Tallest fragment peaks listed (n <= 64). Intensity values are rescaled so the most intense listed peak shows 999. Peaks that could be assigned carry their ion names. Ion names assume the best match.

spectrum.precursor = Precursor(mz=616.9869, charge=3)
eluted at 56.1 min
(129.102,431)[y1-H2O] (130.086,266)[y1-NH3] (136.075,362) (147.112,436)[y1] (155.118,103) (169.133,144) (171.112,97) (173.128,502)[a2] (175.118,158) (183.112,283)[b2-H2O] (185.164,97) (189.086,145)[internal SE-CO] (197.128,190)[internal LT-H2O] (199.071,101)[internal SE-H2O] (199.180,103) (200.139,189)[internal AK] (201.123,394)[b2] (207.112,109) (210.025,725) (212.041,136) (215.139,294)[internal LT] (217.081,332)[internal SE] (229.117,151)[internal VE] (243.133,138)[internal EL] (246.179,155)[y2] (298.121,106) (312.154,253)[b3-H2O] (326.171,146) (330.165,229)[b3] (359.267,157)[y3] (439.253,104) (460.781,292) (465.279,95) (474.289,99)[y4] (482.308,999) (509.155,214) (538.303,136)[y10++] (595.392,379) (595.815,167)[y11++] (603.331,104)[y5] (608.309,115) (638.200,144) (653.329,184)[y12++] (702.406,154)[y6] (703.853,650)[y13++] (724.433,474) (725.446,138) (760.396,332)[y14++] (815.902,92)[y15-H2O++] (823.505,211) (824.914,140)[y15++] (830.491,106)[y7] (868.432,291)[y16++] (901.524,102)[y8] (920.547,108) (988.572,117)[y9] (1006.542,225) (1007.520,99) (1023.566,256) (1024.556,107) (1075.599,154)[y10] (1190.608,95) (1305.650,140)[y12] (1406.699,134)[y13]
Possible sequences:
  LSELTDDSSAKVEDLVK (0.99)
Share of listed intensity explained: 55% | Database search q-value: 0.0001 | Neutral mass: 1847.939 Da | Order taken from the database: none

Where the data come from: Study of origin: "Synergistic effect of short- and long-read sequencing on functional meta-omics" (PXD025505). Sample conditions: organism: human gut metagenome; material: feces; clinical group: healthy; extract: protein fraction from sequential DNA/RNA/protein extraction, in-gel tryptic digest. The proteins underwent trypsin digestion. Mass spectrometer used: Q Exactive HF.